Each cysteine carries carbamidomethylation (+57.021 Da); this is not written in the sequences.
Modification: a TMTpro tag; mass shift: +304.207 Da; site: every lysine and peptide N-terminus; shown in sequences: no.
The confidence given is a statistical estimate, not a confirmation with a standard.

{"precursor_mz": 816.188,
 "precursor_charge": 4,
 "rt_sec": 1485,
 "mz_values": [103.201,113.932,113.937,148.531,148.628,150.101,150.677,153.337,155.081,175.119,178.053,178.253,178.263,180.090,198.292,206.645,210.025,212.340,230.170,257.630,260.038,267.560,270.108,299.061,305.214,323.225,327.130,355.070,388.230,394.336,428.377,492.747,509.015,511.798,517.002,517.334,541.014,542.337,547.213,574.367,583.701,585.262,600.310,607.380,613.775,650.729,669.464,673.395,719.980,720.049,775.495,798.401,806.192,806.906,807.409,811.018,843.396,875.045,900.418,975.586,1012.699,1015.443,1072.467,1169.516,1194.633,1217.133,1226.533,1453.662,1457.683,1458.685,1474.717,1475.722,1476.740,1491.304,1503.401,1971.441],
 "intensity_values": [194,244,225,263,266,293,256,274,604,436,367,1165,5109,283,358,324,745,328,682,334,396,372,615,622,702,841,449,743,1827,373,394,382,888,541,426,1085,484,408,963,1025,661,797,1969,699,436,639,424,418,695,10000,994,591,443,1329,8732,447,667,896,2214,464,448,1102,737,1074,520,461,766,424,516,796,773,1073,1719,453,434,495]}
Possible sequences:
* KKPAPDAQAESGPGDGGGEPDGGVR, 99%
Modifications: only the fixed ones | Formula: C120[13C]21H228N34[15N]6O47 | Monoisotopic mass: 3260.7207 Da | Taxon: Mus musculus
Fragment assignments: {"900.418": "y10+", "600.310": "y6+", "388.230": "y4+", "1015.443": "y11+", "517.334": "b6+++", "1169.516": "y13+", "775.495": "b6++", "875.045": "b8++", "585.262": "y13++", "1226.533": "y14+", "1072.467": "y12+", "305.214": "whole tag", "607.380": "b9+++", "843.396": "y9+", "583.701": "b8+++", "270.108": "int PGD", "541.014": "b7+++", "327.130": "int GPGD", "811.018": "b7++", "175.119": "y1+", "613.775": "y14++", "669.464": "b4++"}

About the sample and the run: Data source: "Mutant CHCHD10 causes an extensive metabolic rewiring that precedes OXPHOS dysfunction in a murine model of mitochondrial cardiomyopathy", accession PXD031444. The analysed material came from Mus musculus. Sample details: material: heart. The enzyme used for digestion was trypsin. The instrument in this experiment was Orbitrap Fusion Lumos; ions were fragmented by HCD.